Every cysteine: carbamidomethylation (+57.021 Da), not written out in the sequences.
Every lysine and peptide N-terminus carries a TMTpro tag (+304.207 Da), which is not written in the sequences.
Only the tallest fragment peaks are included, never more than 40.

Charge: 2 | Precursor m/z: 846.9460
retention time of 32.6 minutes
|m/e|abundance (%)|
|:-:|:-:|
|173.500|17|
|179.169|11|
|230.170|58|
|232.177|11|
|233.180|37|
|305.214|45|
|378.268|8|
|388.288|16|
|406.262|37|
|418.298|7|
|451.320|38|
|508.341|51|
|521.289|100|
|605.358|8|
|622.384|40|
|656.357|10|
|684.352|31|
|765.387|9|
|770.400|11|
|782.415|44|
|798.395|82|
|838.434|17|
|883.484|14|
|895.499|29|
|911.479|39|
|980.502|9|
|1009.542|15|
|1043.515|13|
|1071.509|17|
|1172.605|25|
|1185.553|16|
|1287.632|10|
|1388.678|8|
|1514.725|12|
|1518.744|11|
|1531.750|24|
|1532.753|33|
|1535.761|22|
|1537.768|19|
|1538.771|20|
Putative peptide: TDYNLCNGK
Match confidence: almost certain, 99%
Explained intensity: 69%
Protein: Calcium-dependent secretion activator 1 (Cadps, Q62717)
Taxon: Rattus norvegicus
Order not fixed by the main ion series: none
Fragment ions:
y1: 451.320
y2: 508.341
y3: 622.384
y4: 782.415
y5: 895.499
y6: 1009.542
y7: 1172.605
y8: 1287.632
b1: 406.262
b2: 521.289
b3: 684.352
b4: 798.395
b5: 911.479
b6: 1071.509
b7: 1185.553
y3-NH3: 605.358
y4-NH3: 765.387
a1: 378.268
a3: 656.357
a4: 770.400
a5: 883.484
a6: 1043.515
parent-NH3++: 838.434
intact tag: 305.214

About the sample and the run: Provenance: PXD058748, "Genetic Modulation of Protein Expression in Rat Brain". The sample material stems from Rattus norvegicus. Sample conditions: material: whole brain. The peptides result from digestion with trypsin. Run on Orbitrap Fusion, fragmented with HCD.